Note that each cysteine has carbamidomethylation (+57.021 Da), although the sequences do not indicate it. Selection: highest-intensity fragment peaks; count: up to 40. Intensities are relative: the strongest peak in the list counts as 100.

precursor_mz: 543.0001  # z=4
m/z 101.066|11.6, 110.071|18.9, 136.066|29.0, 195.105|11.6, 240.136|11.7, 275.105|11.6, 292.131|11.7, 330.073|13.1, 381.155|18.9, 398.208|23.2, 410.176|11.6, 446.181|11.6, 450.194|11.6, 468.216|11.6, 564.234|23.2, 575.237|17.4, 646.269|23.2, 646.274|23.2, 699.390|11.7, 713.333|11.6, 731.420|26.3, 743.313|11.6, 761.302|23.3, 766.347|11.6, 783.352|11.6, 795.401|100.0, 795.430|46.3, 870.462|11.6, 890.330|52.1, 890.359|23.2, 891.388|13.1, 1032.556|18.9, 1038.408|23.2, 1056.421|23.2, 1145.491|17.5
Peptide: HGHNEADEPSATQPLM(ox)YQK
Conf.: 0.90
Chemical formula: C91H137N27O33S
Calculated monoisotopic mass: 2167.9593 Da
Intensity explained: 47%
Bonds covered: 6 of 18
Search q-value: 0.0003
Protein: 2-oxoglutarate dehydrogenase E1 component (sucA, P0AFG5)
Organism: Escherichia coli
Measured neutral mass: 2167.971 Da
Residues the ladder does not order: H1-N4, P9-Q13, P14-K19
Identified fragments: y6 = 795.401, y6²⁺ = 398.208, b4 = 446.181, b5 +E = 575.237, b6 +A = 646.269, b7 +D = 761.302, b7²⁺ = 381.155, b8 +E = 890.330, b10-H2O = 1056.421, b11-H2O²⁺ = 564.234, int(YQ) = 292.131, H immonium = 110.071

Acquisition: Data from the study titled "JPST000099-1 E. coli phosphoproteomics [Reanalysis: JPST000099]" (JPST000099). Species sampled: Escherichia coli. Conditions of this sample: extract: phosphopeptide enrichment. The digest was prepared with trypsin. Data acquired on TripleTOF 5600.